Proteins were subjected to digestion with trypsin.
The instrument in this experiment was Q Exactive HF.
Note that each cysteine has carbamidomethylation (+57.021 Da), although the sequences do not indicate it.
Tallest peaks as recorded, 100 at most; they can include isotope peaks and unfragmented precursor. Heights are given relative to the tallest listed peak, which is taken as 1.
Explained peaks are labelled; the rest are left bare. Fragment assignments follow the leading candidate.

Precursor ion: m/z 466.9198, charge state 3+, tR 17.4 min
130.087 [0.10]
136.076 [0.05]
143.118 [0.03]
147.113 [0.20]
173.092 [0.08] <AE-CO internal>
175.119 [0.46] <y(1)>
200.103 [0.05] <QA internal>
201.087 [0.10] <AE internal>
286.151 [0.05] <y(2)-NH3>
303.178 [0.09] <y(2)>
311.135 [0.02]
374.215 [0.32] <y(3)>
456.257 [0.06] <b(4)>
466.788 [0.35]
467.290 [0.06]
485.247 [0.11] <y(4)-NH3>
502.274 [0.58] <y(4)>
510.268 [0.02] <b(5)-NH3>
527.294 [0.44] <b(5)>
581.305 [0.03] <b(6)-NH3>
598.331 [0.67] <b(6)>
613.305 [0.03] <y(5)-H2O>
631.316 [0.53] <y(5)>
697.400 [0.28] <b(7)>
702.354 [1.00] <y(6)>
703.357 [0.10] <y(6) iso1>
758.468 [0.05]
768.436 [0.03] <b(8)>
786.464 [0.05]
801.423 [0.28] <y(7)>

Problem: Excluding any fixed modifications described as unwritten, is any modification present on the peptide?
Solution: No modification to report.

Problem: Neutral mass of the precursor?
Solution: Mass (neutral) 1397.738 Da, computed as (m/z − 1.00728) × 3.

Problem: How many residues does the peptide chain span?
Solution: Residue count: 13.

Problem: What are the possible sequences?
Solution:
1. KQAQAAVAEQAQR - secure

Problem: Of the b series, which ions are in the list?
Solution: b4, b5, b6, b7 and b8.